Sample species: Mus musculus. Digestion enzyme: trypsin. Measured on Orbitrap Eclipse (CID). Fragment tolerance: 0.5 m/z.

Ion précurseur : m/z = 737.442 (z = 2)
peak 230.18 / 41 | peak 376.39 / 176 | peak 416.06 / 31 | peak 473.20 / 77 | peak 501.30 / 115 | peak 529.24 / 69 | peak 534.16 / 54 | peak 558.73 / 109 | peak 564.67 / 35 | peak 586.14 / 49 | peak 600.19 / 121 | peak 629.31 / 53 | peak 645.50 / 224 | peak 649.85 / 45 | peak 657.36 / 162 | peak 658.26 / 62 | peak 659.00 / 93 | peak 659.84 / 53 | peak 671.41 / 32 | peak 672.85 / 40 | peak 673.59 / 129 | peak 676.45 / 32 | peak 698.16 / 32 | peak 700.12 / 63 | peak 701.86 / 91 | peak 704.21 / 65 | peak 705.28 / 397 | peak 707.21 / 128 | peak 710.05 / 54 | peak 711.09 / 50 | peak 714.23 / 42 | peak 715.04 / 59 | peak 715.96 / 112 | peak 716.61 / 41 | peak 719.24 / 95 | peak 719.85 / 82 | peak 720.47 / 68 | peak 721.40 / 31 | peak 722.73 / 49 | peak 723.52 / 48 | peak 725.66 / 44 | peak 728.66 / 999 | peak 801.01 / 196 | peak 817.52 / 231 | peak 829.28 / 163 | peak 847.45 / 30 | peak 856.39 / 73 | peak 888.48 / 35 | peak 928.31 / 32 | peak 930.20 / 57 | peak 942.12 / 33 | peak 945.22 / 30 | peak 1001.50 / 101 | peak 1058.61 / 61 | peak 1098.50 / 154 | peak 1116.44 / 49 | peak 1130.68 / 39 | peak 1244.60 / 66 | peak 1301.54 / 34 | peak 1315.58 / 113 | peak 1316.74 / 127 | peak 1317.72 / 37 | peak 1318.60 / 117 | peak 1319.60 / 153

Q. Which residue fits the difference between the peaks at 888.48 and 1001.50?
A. Spacing 113.02 -> leucine or isoleucine (L/I), residue mass 113.08.

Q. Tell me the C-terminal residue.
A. Lysine (K)

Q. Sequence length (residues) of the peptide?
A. Residue count: 8.

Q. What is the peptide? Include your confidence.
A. (+229.16)-NELNELRK(+229.16) (confidence 0.98)

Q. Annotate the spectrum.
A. parent-H2O^2+ 728.66, y3 645.50, y1 376.39, b5 829.28, b7 1098.50, y6^2+ 501.30, y6 1001.50, b2 473.20, b4 700.12, b3 586.14, y7 1130.68, y5 888.48

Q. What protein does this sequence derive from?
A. Unconventional myosin-Va (Myo5a, Q99104), residues 1220 to 1227.

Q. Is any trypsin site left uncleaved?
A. Yes, 1; the enzyme did not cut after R7.

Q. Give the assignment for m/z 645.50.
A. The identity of the m/z 645.50 peak is y3: the last 3 residues (LRK), charge 1+.